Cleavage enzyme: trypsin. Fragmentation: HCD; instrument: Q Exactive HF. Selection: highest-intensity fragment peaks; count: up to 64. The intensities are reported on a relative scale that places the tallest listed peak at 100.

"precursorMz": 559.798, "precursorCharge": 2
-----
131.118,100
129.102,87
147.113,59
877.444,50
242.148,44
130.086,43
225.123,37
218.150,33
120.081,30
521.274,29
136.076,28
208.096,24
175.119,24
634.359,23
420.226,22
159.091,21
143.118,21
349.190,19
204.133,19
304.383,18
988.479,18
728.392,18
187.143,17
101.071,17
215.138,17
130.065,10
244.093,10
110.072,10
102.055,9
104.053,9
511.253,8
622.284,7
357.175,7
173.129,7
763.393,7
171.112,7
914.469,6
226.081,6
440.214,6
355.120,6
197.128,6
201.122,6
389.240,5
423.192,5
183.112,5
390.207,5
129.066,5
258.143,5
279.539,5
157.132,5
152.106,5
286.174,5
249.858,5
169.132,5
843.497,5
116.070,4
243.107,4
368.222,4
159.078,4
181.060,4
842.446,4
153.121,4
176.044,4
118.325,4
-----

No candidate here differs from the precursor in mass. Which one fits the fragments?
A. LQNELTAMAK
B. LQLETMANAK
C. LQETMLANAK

Answer: A
Number of matched b and y ions: 8 for A, 4 for B and 4 for C.

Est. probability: 99%
Identified fragments: 147.113 = y1, 218.150 = y2, 349.190 = y3, 420.226 = y4, 521.274 = y5, 634.359 = y6, 877.444 = y8, 242.148 = b2, 129.102 = y1-H2O, 130.086 = y1-NH3, 201.122 = y2-NH3, 988.479 = y9-NH3, 225.123 = b2-NH3, 286.174 = int. LTA, 357.175 = int. NEL, 101.071 = immonium Q, 102.055 = immonium E, 104.053 = immonium M